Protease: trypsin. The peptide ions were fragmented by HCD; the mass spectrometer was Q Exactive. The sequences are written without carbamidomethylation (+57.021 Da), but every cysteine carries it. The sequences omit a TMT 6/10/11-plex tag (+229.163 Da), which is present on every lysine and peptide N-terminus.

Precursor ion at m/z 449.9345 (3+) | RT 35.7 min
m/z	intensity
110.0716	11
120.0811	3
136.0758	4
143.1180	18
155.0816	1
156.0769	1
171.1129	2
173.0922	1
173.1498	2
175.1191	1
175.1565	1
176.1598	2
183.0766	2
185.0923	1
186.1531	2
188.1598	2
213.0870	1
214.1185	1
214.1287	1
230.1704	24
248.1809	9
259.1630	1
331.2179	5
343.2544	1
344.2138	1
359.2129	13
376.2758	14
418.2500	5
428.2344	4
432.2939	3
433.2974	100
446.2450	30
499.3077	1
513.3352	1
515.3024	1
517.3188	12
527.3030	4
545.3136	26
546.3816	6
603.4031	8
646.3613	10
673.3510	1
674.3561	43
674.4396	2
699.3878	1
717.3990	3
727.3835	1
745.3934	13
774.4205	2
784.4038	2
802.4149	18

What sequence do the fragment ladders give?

At charge 3+, a precursor m/z of 449.9345 gives a neutral mass of 1346.782 Da.

The y-ion series, read from the C-terminus, with a start of 19.018 (water plus a proton):
y1 376.2758: +357.2580 = K(+229.16)
y2 433.2974: +57.0216 = G
y3 546.3816: +113.0842 = L/I
y4 603.4031: +57.0215 = G
y5 674.4396: +71.0365 = A
Subtract the last y ion from the whole peptide (MH+): 673.35 = an unread stretch

Here is the b series, read from the N-terminus and starting from a proton (1.007):
b1 359.2129: +358.2056 = E with the terminal +229.16
b2 446.2450: +87.0321 = S
b3 545.3136: +99.0686 = V
b4 674.3561: +129.0425 = E
b5 745.3934: +71.0373 = A
b6 802.4149: +57.0215 = G
Difference between MH+ less water and the last b ion: 527.36 = an unread stretch

Match = ESVEAGIGK, mass (calc.) = 1346.781 Da. These steps cannot tell L from I.

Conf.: 99%
Ion assignments: 143.12: GI-CO internal | 171.11: GI internal | 230.17: whole tag | 331.22: a1 | 359.21: b1 | 376.28: y1 | 418.25: a2 | 428.23: b2-H2O | 433.30: y2 | 446.25: b2 | 517.32: a3 | 527.30: b3-H2O | 545.31: b3 | 546.38: y3 | 603.40: y4 | 646.36: a4 | 674.36: b4 | 674.44: y5 | 717.40: a5 | 727.38: b5-H2O | 745.39: b5 | 774.42: a6 | 784.40: b6-H2O | 802.41: b6